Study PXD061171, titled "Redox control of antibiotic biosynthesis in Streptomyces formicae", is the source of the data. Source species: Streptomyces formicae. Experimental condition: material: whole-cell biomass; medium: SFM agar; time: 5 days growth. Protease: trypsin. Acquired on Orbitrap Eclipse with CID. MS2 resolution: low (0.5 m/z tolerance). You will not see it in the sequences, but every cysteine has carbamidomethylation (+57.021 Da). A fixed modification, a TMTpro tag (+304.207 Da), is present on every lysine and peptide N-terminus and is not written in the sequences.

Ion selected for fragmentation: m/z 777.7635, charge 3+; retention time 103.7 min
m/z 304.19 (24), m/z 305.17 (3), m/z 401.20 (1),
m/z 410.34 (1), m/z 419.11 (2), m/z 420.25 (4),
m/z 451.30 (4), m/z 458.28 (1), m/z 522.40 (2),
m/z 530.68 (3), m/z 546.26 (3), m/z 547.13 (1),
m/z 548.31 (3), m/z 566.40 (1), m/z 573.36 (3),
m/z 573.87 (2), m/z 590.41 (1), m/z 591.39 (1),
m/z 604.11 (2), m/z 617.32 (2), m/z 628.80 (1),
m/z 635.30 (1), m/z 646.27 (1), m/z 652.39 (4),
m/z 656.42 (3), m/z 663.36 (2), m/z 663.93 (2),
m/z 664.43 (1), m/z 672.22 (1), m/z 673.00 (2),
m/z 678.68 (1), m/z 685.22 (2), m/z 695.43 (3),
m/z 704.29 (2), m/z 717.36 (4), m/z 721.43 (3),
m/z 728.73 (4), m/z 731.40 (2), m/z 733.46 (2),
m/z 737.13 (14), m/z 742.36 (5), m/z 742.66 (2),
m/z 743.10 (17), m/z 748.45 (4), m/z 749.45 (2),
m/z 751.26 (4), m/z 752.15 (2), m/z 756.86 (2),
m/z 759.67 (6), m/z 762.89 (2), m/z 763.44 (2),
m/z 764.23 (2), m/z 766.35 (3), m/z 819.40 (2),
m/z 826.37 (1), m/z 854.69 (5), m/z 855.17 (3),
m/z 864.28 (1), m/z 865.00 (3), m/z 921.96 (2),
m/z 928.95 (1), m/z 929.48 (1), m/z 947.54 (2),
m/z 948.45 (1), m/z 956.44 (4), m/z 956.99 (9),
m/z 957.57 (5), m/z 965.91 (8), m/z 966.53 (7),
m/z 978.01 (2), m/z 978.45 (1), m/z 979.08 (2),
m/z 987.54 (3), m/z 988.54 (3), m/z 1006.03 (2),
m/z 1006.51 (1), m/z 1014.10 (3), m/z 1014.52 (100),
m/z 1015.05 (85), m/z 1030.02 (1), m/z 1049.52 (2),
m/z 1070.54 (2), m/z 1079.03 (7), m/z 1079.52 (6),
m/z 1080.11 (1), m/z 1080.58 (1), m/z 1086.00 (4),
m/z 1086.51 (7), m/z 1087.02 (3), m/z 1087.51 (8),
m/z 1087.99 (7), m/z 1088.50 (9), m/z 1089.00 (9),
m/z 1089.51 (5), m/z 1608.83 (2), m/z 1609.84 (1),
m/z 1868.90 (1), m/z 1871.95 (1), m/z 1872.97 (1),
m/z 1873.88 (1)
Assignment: DQSLAQLALNWVLRDER - 0.99
Modifications: only the fixed ones
Elemental formula: C96[13C]7H168N28[15N]2O31
Monoisotopic mass: 2330.2667 Da
Backbone bonds with an ion: 8 of 16
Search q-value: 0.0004
Protein's organism: Streptomyces formicae
Observed mass: 2330.269 Da
What each peak is: 1014.52 = b_15^2 | 304.19 = y_2 | 956.99 = b_14^2 or y_16^2 | 1087.51 = y_8 | 1079.03 = b_16^2 | 748.45 = b_4 | 420.25 = b_1 | 548.31 = b_2 | 419.11 = y_3 | 947.54 = b_6 | 731.40 = b_4-NH3 | 948.45 = b_6 13C